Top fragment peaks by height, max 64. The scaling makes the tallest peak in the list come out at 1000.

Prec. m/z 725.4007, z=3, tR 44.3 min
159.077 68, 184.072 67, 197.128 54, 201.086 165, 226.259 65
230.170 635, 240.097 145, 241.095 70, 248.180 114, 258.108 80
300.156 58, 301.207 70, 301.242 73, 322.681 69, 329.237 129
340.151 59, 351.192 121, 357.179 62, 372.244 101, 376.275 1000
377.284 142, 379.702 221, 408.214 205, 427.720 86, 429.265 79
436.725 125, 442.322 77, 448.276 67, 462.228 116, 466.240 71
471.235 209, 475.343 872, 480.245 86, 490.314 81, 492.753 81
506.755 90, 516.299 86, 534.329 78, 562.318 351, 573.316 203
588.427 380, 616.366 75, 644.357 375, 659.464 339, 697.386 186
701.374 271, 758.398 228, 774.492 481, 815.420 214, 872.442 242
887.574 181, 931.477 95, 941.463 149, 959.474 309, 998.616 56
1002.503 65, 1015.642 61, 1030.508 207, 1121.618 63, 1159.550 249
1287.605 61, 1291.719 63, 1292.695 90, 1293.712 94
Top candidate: (tmt)-AAGSGAGGGGSAEQLDALVK(tmt)
ID confidence: very strong, 99%
Modified residues: a TMT 6/10/11-plex tag on the N-terminus and a TMT 6/10/11-plex tag on K20
Theoretical neutral mass: 2173.1745 Da
Matched intensity: 68%
Cleavages seen: 19 of 19
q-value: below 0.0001
Protein: Glutaredoxin-related protein 5, mitochondrial (GLRX5, Q86SX6)
Residues: 31-50
Taxon: Homo sapiens
Precursor neutral mass: 2173.180 Da
Fragment ions:
| m/z | ion |
|---|---|
| 159.077 | int(SA) |
| 201.086 | int(AE) |
| 230.170 | cleaved tag |
| 240.097 | int(EQ-H2O) |
| 258.108 | int(EQ) |
| 300.156 | int(LDA) |
| 301.207 | b1+ |
| 357.179 | int(QLD) |
| 372.244 | b2+ |
| 376.275 | y1+ |
| 429.265 | b3+ |
| 475.343 | y2+ |
| 516.299 | b4+ |
| 573.316 | b5+ |
| 588.427 | y3+ |
| 644.357 | b6+ |
| 659.464 | y4+ |
| 701.374 | b7+ |
| 758.398 | b8+ |
| 774.492 | y5+ |
| 815.420 | b9+ |
| 872.442 | b10+ |
| 887.574 | y6+ |
| 931.477 | a11+ |
| 941.463 | b11-H2O+ |
| 959.474 | b11+ |
| 998.616 | y7-NH3+ |
| 1015.642 | y7+ |
| 1030.508 | b12+ |
| 1159.550 | b13+ |
| 1287.605 | b14+ |

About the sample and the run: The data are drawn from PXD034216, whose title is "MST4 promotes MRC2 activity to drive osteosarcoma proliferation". Source species: Homo sapiens. Sample conditions: strain: SaOS-2; material: osteosarcoma cells; tmt mix: MST4 overexpression and empty vector control, three replicates each. Proteins were subjected to digestion with trypsin. Fragmentation: HCD; instrument: Orbitrap Fusion.